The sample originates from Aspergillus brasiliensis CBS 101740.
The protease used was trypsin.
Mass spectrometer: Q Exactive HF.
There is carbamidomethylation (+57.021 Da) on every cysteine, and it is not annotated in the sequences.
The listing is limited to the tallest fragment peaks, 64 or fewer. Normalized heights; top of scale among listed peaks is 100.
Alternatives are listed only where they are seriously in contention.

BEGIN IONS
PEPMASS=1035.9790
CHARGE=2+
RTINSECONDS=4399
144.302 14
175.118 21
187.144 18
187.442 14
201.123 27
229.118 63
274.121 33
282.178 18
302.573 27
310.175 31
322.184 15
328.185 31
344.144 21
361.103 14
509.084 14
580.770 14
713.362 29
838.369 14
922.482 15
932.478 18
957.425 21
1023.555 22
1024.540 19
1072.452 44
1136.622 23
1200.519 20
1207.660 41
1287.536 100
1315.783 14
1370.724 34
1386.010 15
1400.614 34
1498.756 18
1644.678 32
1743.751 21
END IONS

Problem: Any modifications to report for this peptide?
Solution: The answer is no.

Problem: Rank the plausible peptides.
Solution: EVVVDEISQDEDYEVFR (prob. 99%)

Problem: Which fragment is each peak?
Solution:
| m/z | ion |
|---|---|
| 175.118 | y1 |
| 201.123 | a2 |
| 229.118 | b2 |
| 310.175 | b3-18 |
| 322.184 | y2 |
| 328.185 | b3 |
| 344.144 | internal VDE |
| 713.362 | y5 |
| 957.425 | y7 |
| 1072.452 | y8 |
| 1200.519 | y9 |
| 1287.536 | y10 |
| 1400.614 | y11 |
| 1644.678 | y13 |
| 1743.751 | y14 |